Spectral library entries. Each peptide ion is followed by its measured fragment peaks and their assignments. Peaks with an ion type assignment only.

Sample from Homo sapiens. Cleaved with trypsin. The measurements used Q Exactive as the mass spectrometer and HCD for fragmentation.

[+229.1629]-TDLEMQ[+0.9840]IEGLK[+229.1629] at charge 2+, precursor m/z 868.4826
230.170;100 = intact tag,
261.090;2 = int. EM,
303.223;9 = a1,
331.218;17 = b1,
358.162;2 = int. DLE,
376.276;71 = y1,
446.245;89 = b2,
489.360;15 = y2,
531.336;6 = a3,
546.382;55 = y3,
559.329;19 = b3,
657.413;2 = y4-H2O,
660.377;10 = a4,
675.426;22 = y4,
688.373;45 = b4,
788.509;19 = y5,
791.418;7 = a5,
819.413;27 = b5,
859.474;9 = p-H2O++,
899.540;2 = y6-H2O,
917.554;9 = y6,
920.460;12 = a6,
948.455;55 = b6,
1048.594;19 = y7,
1061.542;19 = b7,
1159.626;4 = y8-H2O,
1162.592;4 = a8,
1177.631;7 = y8,
1190.583;21 = b8,
1247.604;17 = b9,
1290.718;9 = y9,
1332.688;5 = a10,
1360.691;8 = b10,
1405.743;6 = y10
Estimated confidence: secure

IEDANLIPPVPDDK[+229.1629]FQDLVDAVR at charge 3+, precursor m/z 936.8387
120.081;18 = immonium F,
169.133;13 = int. PV-CO,
175.119;39 = y1,
186.087;27 = int. AN,
195.113;17 = int. PP,
197.129;6 = int. PV,
200.139;15 = int. NL-CO,
215.139;8 = a2,
228.134;19 = int. NL,
230.170;63 = intact tag,
243.134;12 = b2,
294.182;34 = int. PPV,
299.172;26 = int. ANL,
301.114;32 = int. DAN,
341.219;11 = int. NLI,
345.224;76 = y3,
358.161;18 = b3,
414.198;23 = int. DANL,
430.157;7 = int. EDAN,
506.261;13 = int. PPVPD,
525.230;23 = b5-H2O,
526.213;25 = b5-NH3,
543.240;29 = b5,
621.287;12 = int. PPVPDD,
639.299;11 = b6-NH3,
656.326;27 = b6,
672.405;56 = y6,
710.411;40 = y10++,
767.924;47 = y11++,
972.027;28 = y15++,
1011.546;15 = b16++,
1020.551;100 = y16++,
1419.819;13 = y10,
1746.929;44 = b14
Estimated confidence: secure

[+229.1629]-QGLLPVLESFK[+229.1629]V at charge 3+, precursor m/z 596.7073
120.081;10 = immonium F,
169.134;16 = int. PV-CO,
197.129;12 = int. PV,
215.139;6 = int. LE-CO,
230.170;41 = intact tag,
243.134;7 = int. LE,
310.213;3 = int. LPV,
312.155;3 = int. LES-H2O,
330.166;1 = int. LES,
330.234;2 = a1,
358.229;7 = b1,
415.250;19 = b2,
475.344;30 = y2,
500.340;16 = a3,
505.334;3 = int. FK[+229.1629],
528.335;59 = b3,
592.367;7 = int. SFK[+229.1629],
613.424;9 = a4,
622.413;16 = y3,
641.419;100 = b4,
709.445;24 = y4,
721.410;4 = int. ESFK[+229.1629],
738.471;4 = b5,
809.547;7 = a6,
820.477;4 = y5-H2O,
837.540;27 = b6,
950.620;1 = b7,
951.570;6 = y6
Estimated confidence: secure